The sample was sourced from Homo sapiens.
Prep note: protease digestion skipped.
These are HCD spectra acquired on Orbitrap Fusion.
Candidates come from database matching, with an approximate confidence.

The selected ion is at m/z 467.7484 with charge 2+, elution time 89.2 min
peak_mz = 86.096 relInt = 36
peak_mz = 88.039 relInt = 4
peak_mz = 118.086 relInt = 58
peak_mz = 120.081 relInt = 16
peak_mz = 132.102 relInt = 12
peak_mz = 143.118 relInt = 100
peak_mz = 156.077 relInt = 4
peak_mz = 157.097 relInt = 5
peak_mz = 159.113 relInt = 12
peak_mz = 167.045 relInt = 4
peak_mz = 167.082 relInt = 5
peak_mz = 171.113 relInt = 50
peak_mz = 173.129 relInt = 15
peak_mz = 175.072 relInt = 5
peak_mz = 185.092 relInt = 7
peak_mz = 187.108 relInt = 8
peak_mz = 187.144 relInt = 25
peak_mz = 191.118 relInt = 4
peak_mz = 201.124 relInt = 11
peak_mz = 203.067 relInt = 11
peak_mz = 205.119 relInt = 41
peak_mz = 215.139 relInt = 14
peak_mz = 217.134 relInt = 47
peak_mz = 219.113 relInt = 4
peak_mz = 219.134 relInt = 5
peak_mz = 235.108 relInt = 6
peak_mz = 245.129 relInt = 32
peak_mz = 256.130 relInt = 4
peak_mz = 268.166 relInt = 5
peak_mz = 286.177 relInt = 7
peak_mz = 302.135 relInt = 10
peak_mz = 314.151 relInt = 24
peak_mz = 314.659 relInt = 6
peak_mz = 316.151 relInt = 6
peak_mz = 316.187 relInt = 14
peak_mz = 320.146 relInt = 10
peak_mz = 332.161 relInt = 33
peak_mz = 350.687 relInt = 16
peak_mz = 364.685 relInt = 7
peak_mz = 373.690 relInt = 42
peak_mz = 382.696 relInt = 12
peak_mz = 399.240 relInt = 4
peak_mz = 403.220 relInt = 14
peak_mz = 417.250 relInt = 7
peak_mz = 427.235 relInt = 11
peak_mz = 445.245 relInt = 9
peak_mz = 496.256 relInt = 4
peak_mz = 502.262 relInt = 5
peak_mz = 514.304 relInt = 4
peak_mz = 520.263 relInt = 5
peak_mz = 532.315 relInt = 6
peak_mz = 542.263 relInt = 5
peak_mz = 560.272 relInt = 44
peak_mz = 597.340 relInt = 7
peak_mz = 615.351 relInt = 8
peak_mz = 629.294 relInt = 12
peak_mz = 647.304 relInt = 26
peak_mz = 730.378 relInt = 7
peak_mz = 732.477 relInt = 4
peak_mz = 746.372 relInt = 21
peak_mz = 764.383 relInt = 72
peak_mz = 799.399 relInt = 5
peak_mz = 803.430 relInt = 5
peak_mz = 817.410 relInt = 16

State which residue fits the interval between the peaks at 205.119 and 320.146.
The spacing comes out at 115.027. That corresponds to aspartate (D), residue mass 115.027.

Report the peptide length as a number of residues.
Residue count: 9.

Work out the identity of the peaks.
118.086 (y1 +V), 205.119 (y2 +S), 320.146 (y3 +D), 520.263 (y5 +SL), 764.383 (y7 +PF), 171.113 (b2 +AV), 268.166 (b3 +P), 502.262 (b5 +FS), 615.351 (b6 +L), 730.378 (b7 +D), 817.410 (b8 +S), 187.108 (y2-H2O), 302.135 (y3-H2O), 746.372 (y7-H2O), 597.340 (b6-H2O), 799.399 (b8-H2O), 143.118 (a2), 173.129 (int SL-CO), 175.072 (int DS-CO), 201.124 (int SL), 203.067 (int DS), 217.134 (int PF-CO), 235.108 (int FS), 245.129 (int PF), 314.151 (int PFS-H2O), 316.151 (int SLD), 332.161 (int PFS), 445.245 (int PFSL), 560.272 (int PFSLD), 647.304 (int PFSLDS), 86.096 (immonium L/I), 88.039 (immonium D), 120.081 (immonium F)

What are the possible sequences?
AVPFSLDSV
Estimated confidence: confident
Probably mixed in: TLAFVSPSL, 2+, precursor 467.77. Ions: 132.102 (y1), 215.139 (b2), 219.134 (y2), 286.177 (b3), 316.187 (y3), 403.220 (y4), 532.315 (b5), 803.430 (b8)